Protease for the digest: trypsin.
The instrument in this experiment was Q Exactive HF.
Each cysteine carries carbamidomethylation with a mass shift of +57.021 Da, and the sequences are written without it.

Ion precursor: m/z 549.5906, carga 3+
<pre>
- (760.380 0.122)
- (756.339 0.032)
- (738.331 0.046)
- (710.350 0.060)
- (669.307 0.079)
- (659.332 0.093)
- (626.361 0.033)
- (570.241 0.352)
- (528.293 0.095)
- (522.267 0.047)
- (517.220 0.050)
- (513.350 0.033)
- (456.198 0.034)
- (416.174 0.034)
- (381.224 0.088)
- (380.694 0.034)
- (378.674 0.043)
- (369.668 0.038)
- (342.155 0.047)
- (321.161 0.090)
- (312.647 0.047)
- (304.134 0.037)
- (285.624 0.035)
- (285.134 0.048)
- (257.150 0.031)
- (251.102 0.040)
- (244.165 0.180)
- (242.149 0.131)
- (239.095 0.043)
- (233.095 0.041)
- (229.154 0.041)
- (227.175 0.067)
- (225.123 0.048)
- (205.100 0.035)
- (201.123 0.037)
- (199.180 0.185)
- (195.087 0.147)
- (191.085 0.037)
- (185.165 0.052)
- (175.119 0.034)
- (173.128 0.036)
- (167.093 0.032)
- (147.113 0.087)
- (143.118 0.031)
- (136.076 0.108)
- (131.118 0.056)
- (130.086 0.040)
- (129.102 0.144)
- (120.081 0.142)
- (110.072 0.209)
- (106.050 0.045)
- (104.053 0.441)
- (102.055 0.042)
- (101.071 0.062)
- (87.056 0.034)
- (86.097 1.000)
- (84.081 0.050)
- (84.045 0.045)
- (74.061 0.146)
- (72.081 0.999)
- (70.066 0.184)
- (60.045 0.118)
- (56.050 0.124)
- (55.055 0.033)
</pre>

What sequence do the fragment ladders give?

At charge 3+, a precursor m/z of 549.5906 gives a neutral mass of 1645.750 Da.

For the y series, read from the C-terminus and start from water plus a proton (19.018):
y1 147.113: +128.095 = K
y2 244.165: +97.052 = P
y3 381.224: +137.059 = H
y4 528.293: +147.069 = F
y5 659.332: +131.039 = M
y6 760.380: +101.048 = T
Interval from the last y ion to the full peptide (MH+): 886.38 = a gap (residues unknown)

b series read N-terminus first; origin at a proton (1.007):
b2 195.087: +194.080 = a gap, perhaps G + H
b3 342.155: +147.068 = F
b4 456.198: +114.043 = N
b5 570.241: +114.043 = N
b6 669.307: +99.066 = V
b7 756.339: +87.032 = S

Given the precursor mass, the b ion at 756.339 and the y ion at 760.380 break bonds that are 131.05 apart: M

So far the sequence reads (194.080 Da)FNNVSMTMFHPK, with masses in place of the unread parts.

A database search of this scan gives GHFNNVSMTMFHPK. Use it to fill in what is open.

Gap 194.080 -> GH (194.080)
The whole peptide comes to 1645.749 Da, against 1645.750 measured.

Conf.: 99%
Matched peaks: 147.113 y(1); 74.061 y(1)²⁺; 244.165 y(2); 381.224 y(3); 528.293 y(4); 659.332 y(5); 760.380 y(6); 380.694 y(6)²⁺; 195.087 b(2); 342.155 b(3); 456.198 b(4); 570.241 b(5); 285.624 b(5)²⁺; 669.307 b(6); 756.339 b(7); 378.674 b(7)²⁺; 129.102 y(1)-H2O; 130.086 y(1)-NH3; 738.331 b(7)-H2O; 369.668 b(7)-H2O²⁺; 167.093 a(2); 205.100 int MT-CO; 233.095 int MT; 285.134 int HF; 416.174 int MFH; 517.220 int TMFH; 60.045 imm S; 70.066 imm P; 72.081 imm V; 84.081 imm K-NH3; 87.056 imm N; 104.053 imm M; 110.072 imm H; 120.081 imm F